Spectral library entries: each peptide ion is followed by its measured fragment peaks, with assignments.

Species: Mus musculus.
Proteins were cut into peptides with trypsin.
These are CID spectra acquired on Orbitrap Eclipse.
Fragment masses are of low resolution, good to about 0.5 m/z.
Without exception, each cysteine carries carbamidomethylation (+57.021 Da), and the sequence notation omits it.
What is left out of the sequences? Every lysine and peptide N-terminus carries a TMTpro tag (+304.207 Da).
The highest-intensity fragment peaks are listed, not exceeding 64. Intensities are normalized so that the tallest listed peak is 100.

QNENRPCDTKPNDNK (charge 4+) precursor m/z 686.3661
473.99 | 2%
548.26 | 1%
565.45 | 6% <y2>
566.35 | 2% <y2 isotope>
617.90 | 2%
619.21 | 2%
654.52 | 3%
655.30 | 1%
656.73 | 1%
659.35 | 1%
659.88 | 4% <b8 2+>
660.40 | 4%
661.00 | 2%
665.81 | 1%
675.21 | 2%
676.44 | 5% <b3>
677.52 | 4%
713.12 | 8% <y7 2+>
721.33 | 2%
727.05 | 19% <b13 3+ or y13-H2O 3+>
765.18 | 1%
770.88 | 2%
813.88 | 2%
832.70 | 3%
838.64 | 8%
848.94 | 1%
852.02 | 1%
855.66 | 1%
856.64 | 3%
857.68 | 13%
861.79 | 27%
863.33 | 100%
864.12 | 5%
864.93 | 1%
866.58 | 2%
871.73 | 1%
872.36 | 1%
873.05 | 7%
891.69 | 3% <y5>
899.07 | 3% <y10 2+>
899.74 | 3%
947.48 | 1%
956.60 | 1%
957.22 | 1%
1012.15 | 5%
1089.74 | 1%
1090.24 | 1%
1171.54 | 1%
1208.11 | 1%
1208.59 | 2%
1211.35 | 1%
1216.74 | 7%
1217.36 | 2%
1231.40 | 2%
How sure: very high, 98%

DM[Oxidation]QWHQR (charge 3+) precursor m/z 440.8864
158.97 | 3%
175.10 | 3% <y1>
220.61 | 1%
284.20 | 2%
292.77 | 2%
303.23 | 5% <y2>
305.29 | 1%
313.63 | 2% <y4 2+>
316.25 | 1%
322.23 | 3%
323.25 | 1%
368.91 | 1%
377.69 | 1%
389.13 | 1%
391.73 | 1%
402.15 | 1%
405.21 | 3%
406.14 | 1%
409.06 | 1%
409.96 | 2%
410.78 | 3%
414.05 | 13%
416.63 | 1%
418.72 | 3%
419.80 | 100%
421.36 | 1%
422.24 | 2%
423.29 | 3% <y3-NH3>
424.82 | 2%
425.90 | 4%
427.16 | 2%
429.22 | 7%
430.48 | 1%
432.23 | 4%
433.74 | 2%
435.05 | 9% <precursor-H2O 3+>
451.38 | 4% <y6 2+>
478.62 | 1%
480.42 | 10%
490.93 | 1%
495.99 | 1%
499.89 | 2%
509.97 | 5% <b5 2+>
512.36 | 2%
535.86 | 2%
567.45 | 2% <b2>
573.81 | 6% <b6 2+>
580.94 | 3%
582.43 | 6%
583.47 | 4%
588.05 | 1%
626.54 | 5% <y4>
631.45 | 1%
695.50 | 6% <b3>
881.55 | 2%
How sure: very high, 99%